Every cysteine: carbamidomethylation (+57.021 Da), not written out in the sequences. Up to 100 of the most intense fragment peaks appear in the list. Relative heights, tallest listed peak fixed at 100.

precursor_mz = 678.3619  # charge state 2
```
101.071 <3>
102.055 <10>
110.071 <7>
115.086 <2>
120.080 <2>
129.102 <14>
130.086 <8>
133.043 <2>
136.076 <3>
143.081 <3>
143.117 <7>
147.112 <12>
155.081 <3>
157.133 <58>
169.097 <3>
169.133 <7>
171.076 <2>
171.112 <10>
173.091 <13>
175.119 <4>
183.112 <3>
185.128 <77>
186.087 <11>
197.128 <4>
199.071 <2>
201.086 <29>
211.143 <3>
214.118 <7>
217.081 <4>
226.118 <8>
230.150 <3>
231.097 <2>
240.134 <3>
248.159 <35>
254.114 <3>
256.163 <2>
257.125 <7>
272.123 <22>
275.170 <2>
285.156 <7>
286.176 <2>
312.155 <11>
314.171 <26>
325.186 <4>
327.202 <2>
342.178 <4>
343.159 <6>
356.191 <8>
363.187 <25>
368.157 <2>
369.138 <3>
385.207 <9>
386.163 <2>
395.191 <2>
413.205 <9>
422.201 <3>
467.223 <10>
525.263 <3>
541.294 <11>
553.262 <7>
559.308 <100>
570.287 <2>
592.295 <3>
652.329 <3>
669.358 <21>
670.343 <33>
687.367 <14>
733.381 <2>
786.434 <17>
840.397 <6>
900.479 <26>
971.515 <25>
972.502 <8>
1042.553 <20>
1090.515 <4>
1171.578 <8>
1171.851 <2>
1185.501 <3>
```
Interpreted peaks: 147.112 y1, 248.159 y2, 363.187 y3, 559.308 y5, 687.367 y6, 786.434 y7, 900.479 y8, 971.515 y9, 1042.553 y10, 185.128 b2, 314.171 b3, 385.207 b4, 570.287 b6, 669.358 b7, 129.102 y1-H2O, 130.086 y1-NH3, 230.150 y2-H2O, 541.294 y5-H2O, 670.343 y6-NH3, 553.262 b6-NH3, 652.329 b7-NH3, 157.133 a2, 286.176 a3, 115.086 internal AA-CO, 143.081 internal AA, 169.133 internal PV-CO, 173.091 internal AE-CO, 186.087 internal AN, 197.128 internal PV, 199.071 internal DT-H2O, 201.086 internal AE, 214.118 internal NV, 217.081 internal DT, 226.118 internal QP, 254.114 internal AEA-H2O, 257.125 internal AAN, 272.123 internal AEA, 285.156 internal ANV, 312.155 internal PVD, 325.186 internal VQP, 342.178 internal NVQ, 343.159 internal AEAA, 356.191 internal AANV, 386.163 internal EAAN, 413.205 internal PVDT, 101.071 imm. Q, 102.055 imm. E
Ranked matches:
  LAEAANVQPVDTK | 99%
Monoisotopic mass: 1354.7092 Da | Error: +0.0 ppm | Share of listed intensity explained: 86% | Taxon: Phaeocystis antarctica | Measured neutral mass: 1354.709 Da | Order not fixed by the main ion series: L1-A2, P9-V10

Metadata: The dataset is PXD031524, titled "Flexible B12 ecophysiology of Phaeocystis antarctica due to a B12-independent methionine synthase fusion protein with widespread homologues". The sample under study is from Phaeocystis antarctica. The digest was prepared with trypsin. Analysis was carried out on Q Exactive.